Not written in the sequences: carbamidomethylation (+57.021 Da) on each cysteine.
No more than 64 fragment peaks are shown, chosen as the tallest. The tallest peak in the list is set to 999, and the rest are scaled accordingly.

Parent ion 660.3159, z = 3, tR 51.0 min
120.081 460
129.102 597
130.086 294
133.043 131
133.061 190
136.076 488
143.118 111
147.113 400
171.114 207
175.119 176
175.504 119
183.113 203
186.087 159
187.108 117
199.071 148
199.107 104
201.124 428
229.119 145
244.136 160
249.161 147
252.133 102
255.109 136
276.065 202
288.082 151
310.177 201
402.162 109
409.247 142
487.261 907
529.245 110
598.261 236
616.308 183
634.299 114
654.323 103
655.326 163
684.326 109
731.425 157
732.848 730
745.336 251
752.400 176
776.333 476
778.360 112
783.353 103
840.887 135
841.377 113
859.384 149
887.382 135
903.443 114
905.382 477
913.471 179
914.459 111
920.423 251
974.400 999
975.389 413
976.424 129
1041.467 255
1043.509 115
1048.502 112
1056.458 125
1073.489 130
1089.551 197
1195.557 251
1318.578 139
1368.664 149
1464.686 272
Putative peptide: LGQSEPTAFQHQMDVYK [0.99]
Elemental formula: C87H131N23O28S
Calculated monoisotopic mass: 1977.9255 Da
Precursor error: +0.2 ppm
Share of listed intensity explained: 34%
Measured neutral mass: 1977.926 Da
Peak labels:
| m/z | ion |
|---|---|
| 147.11 | y1 |
| 310.18 | y2 |
| 409.25 | y3 |
| 920.42 | y7 |
| 1048.50 | y8 |
| 1195.56 | y9 |
| 684.33 | y11²⁺ |
| 1464.69 | y12 |
| 732.85 | y12²⁺ |
| 840.89 | y14²⁺ |
| 171.11 | b2 |
| 129.10 | y1-H2O |
| 130.09 | y1-NH3 |
| 143.12 | a2 |
| 654.32 | parent-H2O³⁺ |
| 402.16 | int. GQSE |
| 120.08 | imm. F |
| 136.08 | imm. Y |

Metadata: Proteins were cut into peptides with trypsin. Instrument = Q Exactive HF.